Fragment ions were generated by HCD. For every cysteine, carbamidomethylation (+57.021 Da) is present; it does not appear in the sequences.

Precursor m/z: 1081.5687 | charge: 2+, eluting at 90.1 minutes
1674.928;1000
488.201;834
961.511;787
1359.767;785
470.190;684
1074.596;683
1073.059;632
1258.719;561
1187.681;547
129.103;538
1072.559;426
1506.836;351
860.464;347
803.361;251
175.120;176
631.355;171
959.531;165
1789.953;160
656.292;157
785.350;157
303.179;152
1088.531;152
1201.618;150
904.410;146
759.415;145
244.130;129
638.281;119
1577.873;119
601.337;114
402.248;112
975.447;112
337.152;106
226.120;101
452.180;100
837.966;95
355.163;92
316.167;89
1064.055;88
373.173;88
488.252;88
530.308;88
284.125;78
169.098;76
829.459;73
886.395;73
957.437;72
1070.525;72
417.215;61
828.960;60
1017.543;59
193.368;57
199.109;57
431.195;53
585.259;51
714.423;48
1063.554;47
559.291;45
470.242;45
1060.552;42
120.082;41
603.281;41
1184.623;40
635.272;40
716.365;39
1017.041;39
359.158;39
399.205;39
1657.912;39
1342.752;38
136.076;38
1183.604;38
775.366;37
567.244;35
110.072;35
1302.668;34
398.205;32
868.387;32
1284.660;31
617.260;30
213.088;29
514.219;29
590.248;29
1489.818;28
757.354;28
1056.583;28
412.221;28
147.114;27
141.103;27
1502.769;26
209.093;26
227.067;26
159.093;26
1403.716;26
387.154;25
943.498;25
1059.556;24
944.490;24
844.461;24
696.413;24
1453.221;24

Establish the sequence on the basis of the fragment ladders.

For the precursor at m/z 1081.5687 in charge state 2+, the neutral mass is 2161.123 Da.

y series (read from the C-terminus; start 19.018, water plus a proton):
y1 175.120: +156.102 = R
y2 303.179: +128.059 = Q
y3 402.248: +99.069 = V
y4 530.308: +128.060 = Q
y5 631.355: +101.047 = T
y6 759.415: +128.060 = Q
y7 860.464: +101.049 = T
y8 961.511: +101.047 = T
y9 1074.596: +113.085 = L/I
y10 1187.681: +113.085 = L/I
y11 1258.719: +71.038 = A
y12 1359.767: +101.048 = T
y13 1506.836: +147.069 = F
y14 1577.873: +71.037 = A
y15 1674.928: +97.055 = P
y16 1789.953: +115.025 = D
Last y ion to whole peptide (MH+): 372.18 = tentatively W + W

b ions in order from the N-terminus, measured from a proton (1.007):
b(n) 373.173: +372.166 = tentatively W + W
b(n) 488.201: +115.028 = D
b(n) 585.259: +97.058 = P
b(n) 656.292: +71.033 = A
b(n) 803.361: +147.069 = F
b(n) 904.410: +101.049 = T
b(n) 975.447: +71.037 = A
b(n) 1088.531: +113.084 = L/I
b(n) 1201.618: +113.087 = L/I
b(n) 1302.668: +101.050 = T
b(n) 1403.716: +101.048 = T

What the steps support is {372.166}DPAFTALLTTQTQVQR; they leave the rest open. L is written for L/I.

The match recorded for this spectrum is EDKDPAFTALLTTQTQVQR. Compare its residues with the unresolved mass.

Gap 372.166 -> EDK (372.164)
Peptide mass: 2161.102 Da (calculated).

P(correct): 90%
Peaks accounted for: 175.120: y1; 303.179: y2; 402.248: y3; 530.308: y4; 631.355: y5; 759.415: y6; 860.464: y7; 961.511: y8; 1074.596: y9; 1187.681: y10; 1258.719: y11; 1359.767: y12; 1506.836: y13; 1577.873: y14; 1674.928: y15; 837.966: y15++; 1789.953: y16; 959.531: y17++; 1017.041: y18++; 373.173: b3; 488.201: b4; 585.259: b5; 656.292: b6; 803.361: b7; 904.410: b8; 975.447: b9; 1088.531: b10; 1201.618: b11; 1302.668: b12; 1403.716: b13; 943.498: y8-H2O; 944.490: y8-NH3; 1056.583: y9-H2O; 1489.818: y13-NH3; 1657.912: y15-NH3; 828.960: y15-H2O++; 829.459: y15-NH3++; 227.067: b2-H2O; 355.163: b3-H2O; 470.190: b4-H2O; 567.244: b5-H2O; 638.281: b6-H2O; 785.350: b7-H2O; 886.395: b8-H2O; 957.437: b9-H2O; 1070.525: b10-H2O; 1183.604: b11-H2O; 1284.660: b12-H2O; 775.366: a7; 1072.559: precursor-H2O++; 1073.059: precursor-NH3++; 141.103: int(PA-CO); 169.098: int(PA); 213.088: int(DP); 244.130: int(DK); 284.125: int(DPA); 316.167: int(PAF); 359.158: int(DKD); 412.221: int(KDPA); 417.215: int(PAFT); 431.195: int(DPAF); 488.252: int(PAFTA); 601.337: int(PAFTAL); 120.082: immonium F; 1017.543: y18++ 13C